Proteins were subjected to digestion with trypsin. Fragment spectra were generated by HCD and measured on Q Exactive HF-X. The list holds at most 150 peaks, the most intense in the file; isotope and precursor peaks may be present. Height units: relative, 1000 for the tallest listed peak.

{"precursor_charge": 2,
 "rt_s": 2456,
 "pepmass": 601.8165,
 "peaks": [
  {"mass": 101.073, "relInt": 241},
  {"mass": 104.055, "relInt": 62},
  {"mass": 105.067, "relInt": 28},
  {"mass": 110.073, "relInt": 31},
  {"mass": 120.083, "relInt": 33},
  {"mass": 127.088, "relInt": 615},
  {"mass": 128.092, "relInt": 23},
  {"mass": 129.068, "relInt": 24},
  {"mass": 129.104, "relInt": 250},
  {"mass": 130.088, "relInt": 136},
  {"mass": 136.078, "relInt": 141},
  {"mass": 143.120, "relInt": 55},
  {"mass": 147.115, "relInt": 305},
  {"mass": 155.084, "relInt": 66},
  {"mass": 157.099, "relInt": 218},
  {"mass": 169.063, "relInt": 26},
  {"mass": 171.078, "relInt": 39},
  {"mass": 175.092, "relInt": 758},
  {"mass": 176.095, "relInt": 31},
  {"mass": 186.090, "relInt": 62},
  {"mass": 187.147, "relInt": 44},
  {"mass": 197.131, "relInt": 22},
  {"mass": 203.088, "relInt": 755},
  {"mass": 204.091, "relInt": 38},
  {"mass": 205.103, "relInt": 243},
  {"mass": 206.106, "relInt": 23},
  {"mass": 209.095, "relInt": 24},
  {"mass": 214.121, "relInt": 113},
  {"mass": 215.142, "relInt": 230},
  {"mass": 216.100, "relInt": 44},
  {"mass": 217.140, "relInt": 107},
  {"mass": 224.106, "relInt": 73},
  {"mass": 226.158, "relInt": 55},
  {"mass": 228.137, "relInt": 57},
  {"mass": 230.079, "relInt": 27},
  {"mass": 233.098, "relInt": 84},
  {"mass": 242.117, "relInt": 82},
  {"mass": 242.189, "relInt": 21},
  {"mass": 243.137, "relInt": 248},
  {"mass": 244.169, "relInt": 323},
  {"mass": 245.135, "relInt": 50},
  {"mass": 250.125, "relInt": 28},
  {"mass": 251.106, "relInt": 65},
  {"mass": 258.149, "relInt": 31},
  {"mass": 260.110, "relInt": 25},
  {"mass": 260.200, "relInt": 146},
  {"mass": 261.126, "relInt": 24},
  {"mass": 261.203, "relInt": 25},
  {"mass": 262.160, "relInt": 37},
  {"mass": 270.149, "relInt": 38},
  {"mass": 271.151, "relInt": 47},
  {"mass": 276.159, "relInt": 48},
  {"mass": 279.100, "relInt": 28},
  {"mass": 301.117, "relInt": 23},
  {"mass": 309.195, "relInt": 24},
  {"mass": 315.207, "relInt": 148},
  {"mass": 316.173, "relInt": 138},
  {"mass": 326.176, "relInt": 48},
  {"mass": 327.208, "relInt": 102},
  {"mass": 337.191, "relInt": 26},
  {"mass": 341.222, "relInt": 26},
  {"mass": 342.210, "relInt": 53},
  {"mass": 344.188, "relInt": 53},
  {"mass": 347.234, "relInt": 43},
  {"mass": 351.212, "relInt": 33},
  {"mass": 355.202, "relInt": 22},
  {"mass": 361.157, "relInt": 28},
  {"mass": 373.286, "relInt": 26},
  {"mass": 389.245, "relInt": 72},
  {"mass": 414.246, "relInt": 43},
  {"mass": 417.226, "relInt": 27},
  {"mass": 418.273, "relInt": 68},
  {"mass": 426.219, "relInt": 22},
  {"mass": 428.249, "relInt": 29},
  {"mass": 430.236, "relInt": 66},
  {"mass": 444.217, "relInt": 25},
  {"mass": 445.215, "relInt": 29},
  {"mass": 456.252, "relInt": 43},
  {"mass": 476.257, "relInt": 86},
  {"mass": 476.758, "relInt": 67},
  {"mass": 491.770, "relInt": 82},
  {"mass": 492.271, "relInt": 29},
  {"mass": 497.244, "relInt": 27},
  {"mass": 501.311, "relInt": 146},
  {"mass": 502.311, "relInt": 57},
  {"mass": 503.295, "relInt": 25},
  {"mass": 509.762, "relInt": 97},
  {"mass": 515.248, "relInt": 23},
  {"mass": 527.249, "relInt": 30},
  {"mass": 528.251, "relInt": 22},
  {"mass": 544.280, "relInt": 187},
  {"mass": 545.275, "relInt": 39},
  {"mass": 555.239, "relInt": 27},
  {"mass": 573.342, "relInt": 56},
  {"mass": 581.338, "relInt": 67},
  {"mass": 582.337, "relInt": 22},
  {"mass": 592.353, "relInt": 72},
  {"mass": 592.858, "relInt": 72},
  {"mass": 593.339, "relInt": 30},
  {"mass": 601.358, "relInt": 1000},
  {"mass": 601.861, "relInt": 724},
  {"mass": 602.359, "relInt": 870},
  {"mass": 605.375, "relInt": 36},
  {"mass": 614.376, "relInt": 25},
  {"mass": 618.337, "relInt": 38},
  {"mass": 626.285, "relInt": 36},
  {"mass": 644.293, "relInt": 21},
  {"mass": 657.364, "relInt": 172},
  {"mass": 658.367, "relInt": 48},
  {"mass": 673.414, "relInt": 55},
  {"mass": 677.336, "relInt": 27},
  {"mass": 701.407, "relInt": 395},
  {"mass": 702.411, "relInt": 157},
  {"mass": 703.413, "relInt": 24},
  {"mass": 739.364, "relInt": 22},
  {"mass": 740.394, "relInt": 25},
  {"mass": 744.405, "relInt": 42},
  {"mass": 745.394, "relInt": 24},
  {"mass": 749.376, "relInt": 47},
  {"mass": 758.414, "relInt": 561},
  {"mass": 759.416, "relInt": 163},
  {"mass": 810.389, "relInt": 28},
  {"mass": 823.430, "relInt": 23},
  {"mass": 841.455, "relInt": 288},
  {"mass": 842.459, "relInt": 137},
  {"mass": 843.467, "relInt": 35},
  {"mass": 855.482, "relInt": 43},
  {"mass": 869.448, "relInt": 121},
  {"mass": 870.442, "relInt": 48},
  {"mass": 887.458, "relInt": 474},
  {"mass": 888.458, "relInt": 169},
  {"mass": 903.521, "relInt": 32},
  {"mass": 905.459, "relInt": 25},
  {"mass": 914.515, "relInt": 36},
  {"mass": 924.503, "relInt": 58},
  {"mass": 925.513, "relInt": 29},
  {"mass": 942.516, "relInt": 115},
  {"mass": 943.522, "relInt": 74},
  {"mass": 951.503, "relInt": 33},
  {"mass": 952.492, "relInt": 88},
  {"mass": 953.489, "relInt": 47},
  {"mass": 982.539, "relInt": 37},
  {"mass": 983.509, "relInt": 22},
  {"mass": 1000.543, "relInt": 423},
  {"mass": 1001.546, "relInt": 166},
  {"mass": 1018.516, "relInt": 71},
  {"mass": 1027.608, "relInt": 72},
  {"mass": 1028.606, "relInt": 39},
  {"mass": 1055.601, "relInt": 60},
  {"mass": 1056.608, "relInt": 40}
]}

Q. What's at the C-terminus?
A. Lysine, i.e. K.

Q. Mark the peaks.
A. y1 +K 147.115; y2 +P 244.169; y3 +A 315.207; y4 +D 430.236; y5 +N 544.280; y6 +I 657.364; y7 +T 758.414; y8 +E 887.458; y9 +L 1000.543; b2 +AM 203.088; b3 +L 316.173; b4 +E 445.215; y1-H2O 129.104; y1-NH3 130.088; y2-H2O 226.158; y5-NH3 527.249; y8-H2O 869.448; y9-H2O 982.539; y9-NH3 983.509; y9-H2O²⁺ 491.770; a2 175.092; internal-TI-CO 187.147; internal-TI-H2O 197.131; internal-TI 215.142; internal-ML-CO 217.140; internal-IN 228.137; internal-ND 230.079; internal-LE 243.137; internal-ML 245.135; internal-NDA 301.117; internal-LET-H2O 326.176; internal-LET 344.188; internal-TIND 444.217; immonium M 104.055; a2+i 176.095; b2+i 204.091; y9-H2O²⁺+i 492.271; y5-NH3+i 528.251; y6+i 658.367; y7+i 759.416; y8+i 888.458; y9+i 1001.546

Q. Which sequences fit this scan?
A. AMLETINDAPK - very strong, 99%
Probably co-isolated: TMQPYYGTLK (2+), giving b2 233.098; y2 260.200; b3 361.157; y4 418.273; y5 581.338; y6 744.405; y7 841.455